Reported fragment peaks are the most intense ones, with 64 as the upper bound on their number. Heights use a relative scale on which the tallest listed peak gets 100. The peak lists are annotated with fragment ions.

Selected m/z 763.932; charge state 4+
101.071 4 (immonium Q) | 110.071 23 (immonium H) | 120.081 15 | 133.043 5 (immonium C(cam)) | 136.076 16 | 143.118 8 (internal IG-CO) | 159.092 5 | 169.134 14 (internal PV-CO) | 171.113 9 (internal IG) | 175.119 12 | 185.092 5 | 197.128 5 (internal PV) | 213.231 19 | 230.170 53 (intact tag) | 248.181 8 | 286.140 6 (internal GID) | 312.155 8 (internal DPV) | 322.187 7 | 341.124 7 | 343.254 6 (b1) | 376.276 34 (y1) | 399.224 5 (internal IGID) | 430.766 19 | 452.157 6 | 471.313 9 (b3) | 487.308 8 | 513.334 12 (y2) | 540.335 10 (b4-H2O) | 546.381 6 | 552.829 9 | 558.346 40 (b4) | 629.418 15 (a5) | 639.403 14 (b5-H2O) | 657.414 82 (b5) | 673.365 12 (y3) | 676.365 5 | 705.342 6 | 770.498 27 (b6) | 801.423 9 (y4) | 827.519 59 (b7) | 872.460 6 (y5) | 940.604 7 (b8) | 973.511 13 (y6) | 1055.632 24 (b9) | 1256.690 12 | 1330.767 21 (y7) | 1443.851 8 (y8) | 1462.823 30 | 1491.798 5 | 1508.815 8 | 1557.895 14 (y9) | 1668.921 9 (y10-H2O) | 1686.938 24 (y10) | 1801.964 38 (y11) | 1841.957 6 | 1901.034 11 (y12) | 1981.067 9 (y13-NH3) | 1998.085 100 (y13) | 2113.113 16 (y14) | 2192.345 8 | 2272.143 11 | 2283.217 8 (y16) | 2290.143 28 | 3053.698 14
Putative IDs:
#1 [+229.1629]-LGASVIGIDPVDENIK[+229.1629]TAQC[+57.0215]HK[+229.1629] (near certain, 99%)
Mods: a TMT 6/10/11-plex tag on the N-terminus, a TMT 6/10/11-plex tag on K16, carbamidomethylation on C20 and a TMT 6/10/11-plex tag on K22
Formula: C125[13C]12H229N32[15N]3O40S
Theoretical neutral mass: 3051.6995 Da
Precursor neutral mass: 3051.699 Da
Order taken from the database: G2-A3

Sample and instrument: Derived from Homo sapiens. Recorded for this sample: material: esophageal biopsy; multiplexed: Barrett's esophagus, paired adjacent normal and non-Barrett's control biopsies. The proteins were cleaved with trypsin. Source instrument: Q Exactive HF-X. Note that fragments of known charge are reported as if singly charged.